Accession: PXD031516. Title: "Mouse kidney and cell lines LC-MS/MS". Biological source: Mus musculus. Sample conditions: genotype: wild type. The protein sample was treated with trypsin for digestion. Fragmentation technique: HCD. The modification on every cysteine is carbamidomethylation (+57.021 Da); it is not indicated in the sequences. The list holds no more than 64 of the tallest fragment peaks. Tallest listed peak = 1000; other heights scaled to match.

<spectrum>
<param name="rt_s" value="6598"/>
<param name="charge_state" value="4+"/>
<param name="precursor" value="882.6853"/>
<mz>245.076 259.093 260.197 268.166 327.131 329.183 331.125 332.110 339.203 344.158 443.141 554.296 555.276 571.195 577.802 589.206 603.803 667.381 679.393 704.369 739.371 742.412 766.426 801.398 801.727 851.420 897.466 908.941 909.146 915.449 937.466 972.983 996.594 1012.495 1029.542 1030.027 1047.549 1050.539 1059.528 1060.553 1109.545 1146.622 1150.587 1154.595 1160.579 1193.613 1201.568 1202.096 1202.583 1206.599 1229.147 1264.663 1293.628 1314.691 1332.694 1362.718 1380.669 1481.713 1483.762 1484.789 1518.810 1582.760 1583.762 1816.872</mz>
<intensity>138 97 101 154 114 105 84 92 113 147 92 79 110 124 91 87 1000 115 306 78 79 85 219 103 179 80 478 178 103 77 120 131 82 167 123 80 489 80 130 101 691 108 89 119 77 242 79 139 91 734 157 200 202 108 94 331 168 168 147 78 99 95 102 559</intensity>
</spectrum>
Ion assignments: {"679.39": "y5", "766.43": "y6", "897.47": "y7", "1012.50": "y8", "1109.55": "y9", "555.28": "y9++", "1206.60": "y10", "603.80": "y10++", "1293.63": "y11", "1380.67": "y12", "1481.71": "y13", "1582.76": "y14", "1816.87": "y16", "908.94": "y16++", "972.98": "y17++", "1029.54": "y18++", "1193.61": "y21++", "1229.15": "y22++", "1264.66": "y23++", "1362.72": "y25++", "344.16": "b3", "1583.76": "b15", "327.13": "b3-NH3", "1201.57": "b23-NH3++", "245.08": "int. DE", "259.09": "int. EE", "268.17": "int. PVA", "329.18": "int. SQL", "331.13": "int. QSD", "332.11": "int. SDE", "339.20": "int. PVAA", "554.30": "int. PVAASQ"}
Proposed sequence: SQQSDEEPVAASQLLKPHTTSSPPDMSPFFLR
ID confidence: very strong, 99%
Close rivals: none found
Molecular formula: C154H239N41O52S
Precursor error: +2.3 ppm
Cleavages seen: 18 of 31
Protein match: E3 ubiquitin-protein ligase UBR4 (Ubr4, A2AN08)
Protein positions: 3108-3139
Taxon: Mus musculus
Stretches of unproven order: S1-Q3, S4-E7, P8-V9, S12-L14, P17-H18, P28-R32